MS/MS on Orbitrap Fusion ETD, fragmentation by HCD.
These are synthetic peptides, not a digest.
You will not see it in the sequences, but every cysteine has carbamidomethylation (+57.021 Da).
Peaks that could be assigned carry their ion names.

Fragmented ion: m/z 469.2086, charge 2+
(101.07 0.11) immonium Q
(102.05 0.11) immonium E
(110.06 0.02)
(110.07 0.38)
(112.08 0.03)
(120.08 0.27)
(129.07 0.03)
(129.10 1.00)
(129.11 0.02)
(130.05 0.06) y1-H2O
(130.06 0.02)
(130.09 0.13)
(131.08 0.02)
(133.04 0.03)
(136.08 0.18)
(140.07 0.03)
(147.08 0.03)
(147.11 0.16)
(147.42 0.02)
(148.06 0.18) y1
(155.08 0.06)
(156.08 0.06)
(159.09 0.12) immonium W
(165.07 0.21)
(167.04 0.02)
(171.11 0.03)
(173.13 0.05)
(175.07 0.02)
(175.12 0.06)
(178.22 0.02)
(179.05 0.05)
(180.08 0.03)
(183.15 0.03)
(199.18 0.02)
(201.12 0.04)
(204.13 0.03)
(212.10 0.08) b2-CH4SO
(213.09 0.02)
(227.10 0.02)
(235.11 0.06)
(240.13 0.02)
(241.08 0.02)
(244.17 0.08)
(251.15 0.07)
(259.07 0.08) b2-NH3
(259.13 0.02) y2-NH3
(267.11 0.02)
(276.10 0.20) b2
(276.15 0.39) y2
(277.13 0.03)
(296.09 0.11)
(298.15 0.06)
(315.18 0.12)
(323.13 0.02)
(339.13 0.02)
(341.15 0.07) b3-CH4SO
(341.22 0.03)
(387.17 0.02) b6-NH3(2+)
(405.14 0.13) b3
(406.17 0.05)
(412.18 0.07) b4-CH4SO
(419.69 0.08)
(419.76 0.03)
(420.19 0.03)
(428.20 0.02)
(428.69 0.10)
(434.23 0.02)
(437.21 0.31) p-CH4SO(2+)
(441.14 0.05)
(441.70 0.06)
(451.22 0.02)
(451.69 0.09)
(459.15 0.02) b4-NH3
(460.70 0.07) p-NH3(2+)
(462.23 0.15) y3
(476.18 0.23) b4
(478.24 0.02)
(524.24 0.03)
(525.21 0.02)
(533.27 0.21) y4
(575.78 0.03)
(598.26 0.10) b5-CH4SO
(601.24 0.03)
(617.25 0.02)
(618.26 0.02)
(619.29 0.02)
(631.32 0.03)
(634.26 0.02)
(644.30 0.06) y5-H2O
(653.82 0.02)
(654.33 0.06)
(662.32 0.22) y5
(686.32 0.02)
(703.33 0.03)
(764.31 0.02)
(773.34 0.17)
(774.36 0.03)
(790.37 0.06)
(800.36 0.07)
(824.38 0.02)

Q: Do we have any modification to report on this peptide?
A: Yes. To report: oxidation on M1.

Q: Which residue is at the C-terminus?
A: Glutamate, E.

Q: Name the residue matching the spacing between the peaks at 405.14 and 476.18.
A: Here the gap is 71.04, a match for alanine (A) with its residue mass of 71.04.

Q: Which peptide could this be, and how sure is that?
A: M[+15.9949]QEAWKE [99%]

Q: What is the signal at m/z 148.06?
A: The ion at m/z 148.06 is y1, corresponding to the last residue (E), charge 1+.

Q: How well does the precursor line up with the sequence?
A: A theoretical m/z of 469.2078 puts the error at +1.6 ppm.

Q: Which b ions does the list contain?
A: b2, b3 and b4.

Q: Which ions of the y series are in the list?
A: y1, y2, y3, y4 and y5.